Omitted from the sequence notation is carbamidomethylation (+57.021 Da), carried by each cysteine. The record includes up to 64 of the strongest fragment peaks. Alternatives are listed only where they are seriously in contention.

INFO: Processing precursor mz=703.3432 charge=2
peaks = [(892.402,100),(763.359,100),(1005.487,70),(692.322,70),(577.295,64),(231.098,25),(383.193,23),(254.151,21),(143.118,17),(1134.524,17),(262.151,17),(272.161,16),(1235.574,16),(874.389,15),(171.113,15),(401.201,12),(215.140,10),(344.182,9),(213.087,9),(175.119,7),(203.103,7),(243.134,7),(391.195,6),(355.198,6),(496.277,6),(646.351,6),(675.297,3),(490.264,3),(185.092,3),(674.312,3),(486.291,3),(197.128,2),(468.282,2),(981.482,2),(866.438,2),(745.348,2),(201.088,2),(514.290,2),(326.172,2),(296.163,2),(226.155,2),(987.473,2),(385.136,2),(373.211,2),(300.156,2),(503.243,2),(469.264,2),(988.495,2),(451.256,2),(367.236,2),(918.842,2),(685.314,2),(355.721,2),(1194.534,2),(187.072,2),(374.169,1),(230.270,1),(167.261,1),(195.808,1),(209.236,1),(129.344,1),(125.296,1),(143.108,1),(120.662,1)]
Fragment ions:
175.119 → y1
262.151 → y2
391.195 → y3
490.264 → y4
577.295 → y5
692.322 → y6
763.359 → y7
892.402 → y8
1005.487 → y9
503.243 → y9++
1134.524 → y10
1235.574 → y11
171.113 → b2
272.161 → b3
401.201 → b4
514.290 → b5
374.169 → y3-NH3
674.312 → y6-H2O
675.297 → y6-NH3
745.348 → y7-H2O
874.389 → y8-H2O
987.473 → y9-H2O
254.151 → b3-H2O
383.193 → b4-H2O
496.277 → b5-H2O
143.118 → a2
373.211 → a4
486.291 → a5
187.072 → internal AN[Deamidated]
197.128 → internal LT-H2O
201.088 → internal EA
203.103 → internal TE-CO
213.087 → internal TE-H2O
215.140 → internal LT
231.098 → internal TE
243.134 → internal EL
326.172 → internal LTE-H2O
344.182 → internal LTE
Candidates, best first:
#1 GLTELEAN[Deamidated]SVESR (0.99)
Monoisotopic mass: 1404.6733 Da; Error: -1.0 ppm

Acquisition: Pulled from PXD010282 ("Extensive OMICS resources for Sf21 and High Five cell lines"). The study's record names Spodoptera frugiperda and Trichoplusia ni. Sample details: strain: High Five; material: cells; extract: tryptic peptides, high pH reversed-phase prefractionated; method: MaxQuant Andromeda peak list, HCD FTMS. Proteins were proteolysed with trypsin. Processing: isotope clusters collapsed and converted to charge 1; other peaks left as measured.